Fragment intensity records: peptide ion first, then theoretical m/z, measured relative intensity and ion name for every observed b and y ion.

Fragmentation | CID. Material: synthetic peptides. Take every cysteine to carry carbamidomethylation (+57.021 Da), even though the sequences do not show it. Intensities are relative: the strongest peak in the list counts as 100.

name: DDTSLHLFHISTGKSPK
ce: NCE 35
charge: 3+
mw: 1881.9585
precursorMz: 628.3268
ProductMz Int. Ion
230.150 1 y4++
231.061 4 b2+
244.166 6 y2+
309.184 1 y6++
331.198 6 y3+
332.109 4 b3+
335.146 1 b6++
352.701 2 y7++
391.688 1 b7++
409.243 9 y8++
419.141 4 b4+
459.293 2 y4+
465.222 1 b8++
477.772 8 y9++
516.314 7 y5+
532.225 4 b5+
533.751 36 b9++
551.306 14 y10++
590.293 58 b10++
607.848 20 y11++
617.362 16 y6+
633.809 1 b11++
669.284 8 b6+
676.378 46 y12++
684.333 5 b12++
704.394 47 y7+
712.844 1 b13++
732.920 17 y13++
776.436 100 y14++
776.891 47 b14++
782.368 7 b7+
817.478 20 y8+
820.407 11 b15++
826.960 29 y15++
868.934 36 b16++
884.473 1 y16++
929.436 7 b8+
954.537 2 y9+
1066.495 11 b9+
1101.605 2 y10+
1179.579 1 b10+
1214.689 1 y11+
1266.611 1 b11+
1351.748 1 y12+
1367.659 1 b12+
1424.680 1 b13+

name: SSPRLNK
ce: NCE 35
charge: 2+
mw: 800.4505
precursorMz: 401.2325
ProductMz Int. Ion
147.113 22 y1+
175.071 20 b2+
214.616 1 b4++
261.156 3 y2+
265.674 1 y4++
271.158 1 b5++
272.124 1 b3+
314.200 100 y5++
328.180 1 b6++
357.716 17 y6++
374.240 7 y3+
428.225 3 b4+
530.341 3 y4+
541.309 4 b5+
627.394 59 y5+
655.352 20 b6+
714.426 1 y6+

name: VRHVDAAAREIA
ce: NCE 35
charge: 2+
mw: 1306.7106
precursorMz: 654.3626
ProductMz Int. Ion
203.139 1 y2+
256.177 5 b2+
332.182 1 y3+
339.688 1 b6++
351.201 1 y7++
375.206 2 b7++
393.236 1 b3+
410.725 2 b8++
458.248 1 y9++
488.775 10 b9++
492.304 3 b4+
526.778 8 y10++
553.297 23 b10++
559.320 2 y5+
604.828 3 y11++
607.331 93 b5+
609.839 14 b11++
630.357 6 y6+
678.368 2 b6+
701.394 100 y7+
749.405 3 b7+
816.421 12 y8+
820.442 4 b8+
915.489 7 y9+
976.544 1 b9+
1052.548 23 y10+
1105.586 1 b10+
1218.670 1 b11+

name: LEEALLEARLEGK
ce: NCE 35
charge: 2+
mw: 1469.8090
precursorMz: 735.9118
ProductMz Int. Ion
243.134 14 b2+
333.177 5 y3+
337.203 1 y6++
372.177 12 b3+
443.214 23 b4+
446.261 9 y4+
458.267 2 y8++
513.285 4 b9++
514.809 4 y9++
550.327 13 y10++
556.298 21 b5+
569.827 3 b10++
602.362 24 y5+
614.848 56 y11++
634.348 2 b11++
669.382 14 b6+
673.399 58 y6+
679.370 13 y12++
798.424 6 b7+
802.442 87 y7+
869.461 2 b8+
915.526 100 y8+
1025.563 23 b9+
1028.610 43 y9+
1099.647 21 y10+
1138.647 16 b10+
1228.690 16 y11+
1267.689 73 b11+
1324.711 11 b12+
1357.732 1 y12+

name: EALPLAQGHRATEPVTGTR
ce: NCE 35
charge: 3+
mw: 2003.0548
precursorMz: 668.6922
ProductMz Int. Ion
201.087 8 b2+
267.156 1 y5++
276.167 3 y2+
314.171 10 b3+
315.682 8 y6++
333.188 2 y3+
380.203 1 y7++
411.224 2 b4+
434.236 6 y4+
459.246 3 b9++
466.246 5 y9++
524.308 9 b5+
533.304 7 y5+
537.296 12 b10++
544.296 22 y10++
572.815 12 b11++
595.345 18 b6+
612.826 29 y11++
623.339 22 b12++
630.357 67 y6+
641.337 85 y12++
687.860 22 b13++
705.366 74 y13++
723.404 6 b7+
736.386 6 b14++
740.884 100 y14++
759.400 15 y7+
780.425 9 b8+
797.426 23 y15++
860.447 24 y8+
864.955 11 b17++
902.495 43 y17++
915.479 6 b18++
917.484 16 b9+
931.484 12 y9+
938.013 12 y18++
1073.585 1 b10+
1087.585 1 y10+
1144.622 1 b11+
1224.644 1 y11+
1245.670 1 b12+
1374.712 1 b13+
1409.724 1 y13+
1471.765 1 b14+

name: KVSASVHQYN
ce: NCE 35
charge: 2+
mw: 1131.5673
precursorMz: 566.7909
ProductMz Int. Ion
228.171 19 b2+
237.140 3 b5++
296.124 15 y2+
315.203 3 b3+
355.203 13 b7++
374.175 4 y6++
386.240 9 b4+
409.693 10 y7++
419.233 38 b8++
424.183 17 y3+
453.209 37 y8++
473.272 15 b5+
500.764 100 b9++
561.242 6 y4+
572.340 5 b6+
660.310 10 y5+
709.399 35 b7+
747.342 13 y6+
818.379 8 y7+
837.458 25 b8+
905.411 45 y8+
1000.521 23 b9+
1004.480 23 y9+

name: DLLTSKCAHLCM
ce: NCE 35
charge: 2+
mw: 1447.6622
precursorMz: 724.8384
ProductMz Int. Ion
229.118 20 b2+
310.089 44 y2+
329.692 1 b6++
342.202 16 b3+
409.707 1 b7++
423.173 24 y3+
443.250 15 b4+
460.201 1 y7++
503.717 5 y8++
513.755 49 b9++
530.282 5 b5+
554.241 42 y9++
560.232 51 y4+
570.298 40 b10++
610.783 70 y10++
631.269 10 y5+
650.313 91 b11++
658.377 16 b6+
667.325 61 y11++
791.300 40 y6+
818.408 10 b7+
889.445 27 b8+
919.395 33 y7+
1006.427 66 y8+
1026.504 86 b9+
1107.474 73 y9+
1139.588 100 b10+
1220.558 10 y10+
1299.618 1 b11+

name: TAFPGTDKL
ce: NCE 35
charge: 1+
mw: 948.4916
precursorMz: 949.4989
ProductMz Int. Ion
320.160 1 b3+
375.224 1 y3+
417.213 1 b4+
474.235 1 b5+
476.271 2 y4+
533.293 2 y5+
575.282 2 b6+
630.346 100 y6+
690.309 4 b7+
777.414 32 y7+
818.404 4 b8+
848.451 1 y8+

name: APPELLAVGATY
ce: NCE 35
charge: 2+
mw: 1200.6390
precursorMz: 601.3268
ProductMz Int. Ion
182.081 9 y1+
266.150 1 b3+
283.129 16 y2+
354.166 1 y3+
395.193 2 b4+
411.187 33 y4+
508.277 24 b5+
510.256 60 y5+
581.293 44 y6+
621.361 50 b6+
692.398 41 b7+
694.377 29 y7+
791.466 100 b8+
807.461 4 y8+
848.488 3 b9+
919.525 23 b10+
936.504 1 y9+
1020.572 23 b11+